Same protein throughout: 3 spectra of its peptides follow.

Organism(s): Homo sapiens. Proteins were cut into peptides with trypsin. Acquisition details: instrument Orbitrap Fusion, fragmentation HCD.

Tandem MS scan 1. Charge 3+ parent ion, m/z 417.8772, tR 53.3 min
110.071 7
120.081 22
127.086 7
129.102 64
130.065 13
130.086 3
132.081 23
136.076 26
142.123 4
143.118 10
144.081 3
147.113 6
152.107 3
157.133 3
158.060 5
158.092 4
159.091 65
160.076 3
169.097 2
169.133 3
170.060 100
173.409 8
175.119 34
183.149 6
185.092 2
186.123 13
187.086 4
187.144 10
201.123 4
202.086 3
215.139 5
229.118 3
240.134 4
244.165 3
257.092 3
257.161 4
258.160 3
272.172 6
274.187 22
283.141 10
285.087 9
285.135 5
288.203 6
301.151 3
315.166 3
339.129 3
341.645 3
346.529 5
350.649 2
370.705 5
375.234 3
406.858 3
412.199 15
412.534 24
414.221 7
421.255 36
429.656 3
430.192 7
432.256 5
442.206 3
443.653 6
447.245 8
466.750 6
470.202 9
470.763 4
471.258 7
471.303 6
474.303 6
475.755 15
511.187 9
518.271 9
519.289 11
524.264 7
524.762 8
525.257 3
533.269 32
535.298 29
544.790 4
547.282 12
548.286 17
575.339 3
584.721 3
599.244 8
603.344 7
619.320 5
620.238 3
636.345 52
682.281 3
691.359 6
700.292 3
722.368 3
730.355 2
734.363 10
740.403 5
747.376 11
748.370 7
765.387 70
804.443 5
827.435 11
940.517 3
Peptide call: WDGKETNFVR 99%
Ions assigned: 175.119 y1 | 274.187 y2 | 421.255 y3 | 535.298 y4 | 636.345 y5 | 765.387 y6 | 447.245 y7 2+ | 475.755 y8 2+ | 533.269 y9 2+ | 158.092 y1-NH3 | 257.161 y2-NH3 | 518.271 y4-NH3 | 619.320 y5-NH3 | 747.376 y6-H2O | 466.750 y8-H2O 2+ | 524.264 y9-H2O 2+ | 470.202 b4-NH3 | 599.244 b5-NH3 | 700.292 b6-NH3 | 350.649 b6-NH3 2+ | 412.199 precursor-NH3 3+ | 186.123 int. GK | 301.151 int. DGK | 315.166 int. GKE | 430.192 int. DGKE | 120.081 F immonium | 159.091 W immonium | 524.762 y9-H2O 2+ 13C
Likely co-fragmented peptide: LTPLSHEVISR [z=3] - 215.139 b2 | 375.234 y3 | 474.303 y4 | 603.344 y5 | 740.403 y6 | 827.435 y7 | 940.517 y8

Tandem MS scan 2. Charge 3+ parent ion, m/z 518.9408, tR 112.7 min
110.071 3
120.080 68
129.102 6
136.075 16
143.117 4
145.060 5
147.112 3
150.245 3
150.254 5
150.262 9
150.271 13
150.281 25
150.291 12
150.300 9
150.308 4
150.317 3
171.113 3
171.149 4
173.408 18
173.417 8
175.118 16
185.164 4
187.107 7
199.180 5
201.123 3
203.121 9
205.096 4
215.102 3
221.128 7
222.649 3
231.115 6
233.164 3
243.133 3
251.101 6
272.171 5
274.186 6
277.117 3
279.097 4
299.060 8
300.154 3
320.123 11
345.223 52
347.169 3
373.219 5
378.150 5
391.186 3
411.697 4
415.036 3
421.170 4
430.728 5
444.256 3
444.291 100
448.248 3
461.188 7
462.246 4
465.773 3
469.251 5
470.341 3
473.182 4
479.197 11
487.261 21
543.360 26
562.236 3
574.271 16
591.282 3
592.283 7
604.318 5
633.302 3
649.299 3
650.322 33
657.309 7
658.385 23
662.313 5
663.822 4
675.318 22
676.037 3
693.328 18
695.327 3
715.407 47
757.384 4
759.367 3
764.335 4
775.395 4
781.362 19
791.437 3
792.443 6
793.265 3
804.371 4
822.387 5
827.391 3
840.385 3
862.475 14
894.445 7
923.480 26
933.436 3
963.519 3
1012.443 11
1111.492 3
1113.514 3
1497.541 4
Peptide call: MVM(ox)TLTFGDVVAVR 90%; alternatively M(ox)VMTLTFGDVVAVR 5%
The site of the modification is ambiguous.
Ions assigned (best match): 175.118 y1 | 274.186 y2 | 345.223 y3 | 444.291 y4 | 222.649 y4 2+ | 543.360 y5 | 658.385 y6 | 715.407 y7 | 862.475 y8 | 963.519 y9 | 231.115 b2 | 378.150 b3 | 479.197 b4 | 592.283 b5 | 693.328 b6 | 1012.443 b9 | 461.188 b4-H2O | 574.271 b5-H2O | 675.318 b6-H2O | 822.387 b7-H2O | 203.121 a2 | 143.117 int. VA-CO | 171.113 int. VA | 187.107 int. DV-CO | 205.096 int. FG | 215.102 int. DV | 320.123 int. FGD | 421.170 int. TFGD | 120.080 F immonium

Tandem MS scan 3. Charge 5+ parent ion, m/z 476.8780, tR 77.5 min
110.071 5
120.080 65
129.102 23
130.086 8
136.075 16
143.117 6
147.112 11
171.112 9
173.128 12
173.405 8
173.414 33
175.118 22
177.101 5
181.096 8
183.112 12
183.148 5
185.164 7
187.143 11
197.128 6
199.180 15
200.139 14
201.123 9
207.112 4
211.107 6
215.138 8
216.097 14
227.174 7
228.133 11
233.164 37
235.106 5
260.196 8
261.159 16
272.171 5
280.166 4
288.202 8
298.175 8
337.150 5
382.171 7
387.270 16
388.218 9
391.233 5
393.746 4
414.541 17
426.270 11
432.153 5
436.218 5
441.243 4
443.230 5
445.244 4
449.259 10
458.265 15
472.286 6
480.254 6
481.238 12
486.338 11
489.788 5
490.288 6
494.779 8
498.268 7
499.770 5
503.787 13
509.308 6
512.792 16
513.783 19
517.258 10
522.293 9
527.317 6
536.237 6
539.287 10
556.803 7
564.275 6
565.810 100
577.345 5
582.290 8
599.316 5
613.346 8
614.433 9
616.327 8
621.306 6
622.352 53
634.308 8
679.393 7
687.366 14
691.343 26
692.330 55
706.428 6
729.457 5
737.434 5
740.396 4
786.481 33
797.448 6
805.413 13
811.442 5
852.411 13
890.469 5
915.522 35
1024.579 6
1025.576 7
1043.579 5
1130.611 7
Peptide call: QVGNVTKPTVIISQEGDKVVIR 99%
Ions assigned: 175.118 y1 | 288.202 y2 | 387.270 y3 | 486.338 y4 | 614.433 y5 | 729.457 y6 | 786.481 y7 | 393.746 y7 2+ | 915.522 y8 | 458.265 y8 2+ | 1043.579 y9 | 522.293 y9 2+ | 1130.611 y10 | 565.810 y10 2+ | 622.352 y11 2+ | 228.133 b2 | 498.268 b5 | 599.316 b6 | 1024.579 b10 | 512.792 b10 2+ | 449.259 y8-H2O 2+ | 1025.576 y9-H2O | 513.783 y9-NH3 2+ | 556.803 y10-H2O 2+ | 613.346 y11-H2O 2+ | 211.107 b2-NH3 | 382.171 b4-NH3 | 480.254 b5-H2O | 481.238 b5-NH3 | 582.290 b6-NH3 | 503.787 b10-H2O 2+ | 200.139 a2 | 173.128 int. VT-CO | 183.112 int. VT-H2O | 199.180 int. II-CO | 201.123 int. VT | 216.097 int. SQ | 227.174 int. II | 280.166 int. PTV-H2O | 298.175 int. PTV | 426.270 int. VTKP

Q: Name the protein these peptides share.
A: Fatty acid-binding protein, brain (FABP7, O15540).

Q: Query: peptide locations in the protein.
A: QVGNVTKPTVIISQEGDKVVIR (32-53), WDGKETNFVR (98-107), MVMTLTFGDVVAVR (114-127).

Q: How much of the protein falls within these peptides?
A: 46 of the 132 residues, or 35%.